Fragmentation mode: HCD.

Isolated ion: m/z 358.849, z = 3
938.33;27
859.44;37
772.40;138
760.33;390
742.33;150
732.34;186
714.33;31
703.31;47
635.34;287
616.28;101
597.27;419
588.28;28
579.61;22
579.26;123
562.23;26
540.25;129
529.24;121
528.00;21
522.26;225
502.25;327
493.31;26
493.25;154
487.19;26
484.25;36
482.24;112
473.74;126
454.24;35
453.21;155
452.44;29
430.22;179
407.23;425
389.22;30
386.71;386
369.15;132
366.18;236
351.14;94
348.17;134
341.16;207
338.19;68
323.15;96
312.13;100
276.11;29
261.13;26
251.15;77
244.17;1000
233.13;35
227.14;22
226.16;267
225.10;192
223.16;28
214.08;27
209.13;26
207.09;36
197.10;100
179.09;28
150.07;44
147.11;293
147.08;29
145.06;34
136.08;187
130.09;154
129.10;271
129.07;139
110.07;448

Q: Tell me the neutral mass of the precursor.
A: 1073.525 Da, i.e. (m/z − 1.00728) × 3.

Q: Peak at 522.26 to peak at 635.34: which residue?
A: The gap equals 113.08 and corresponds to leucine or isoleucine (L/I), which has a residue mass of 113.08.

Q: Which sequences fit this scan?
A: AGSSHLDYPK, probability 0.99

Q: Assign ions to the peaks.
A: 110.07: imm H; 129.07: b2; 129.10: y1-H2O; 130.09: y1-NH3; 136.08: imm Y; 145.06: internal GS; 147.11: y1; 197.10: internal SH-CO; 207.09: internal SH-H2O; 223.16: internal HL-CO; 225.10: internal SH; 226.16: y2-H2O; 227.14: y2-NH3; 233.13: internal YP-CO; 244.17: y2; 251.15: internal HL; 261.13: internal YP; 312.13: internal SSH; 338.19: internal SHL; 366.18: internal HLD; 369.15: internal GSSH; 386.71: y6²⁺; 407.23: y3; 430.22: y7²⁺; 453.21: internal SHLD; 473.74: y8²⁺; 493.25: y9-H2O²⁺; 502.25: y9²⁺; 522.26: y4; 529.24: internal HLDY; 635.34: y5; 772.40: y6; 859.44: y7

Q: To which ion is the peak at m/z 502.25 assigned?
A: m/z 502.25, ion y9²⁺, the last 9 residues (GSSHLDYPK), charge 2+.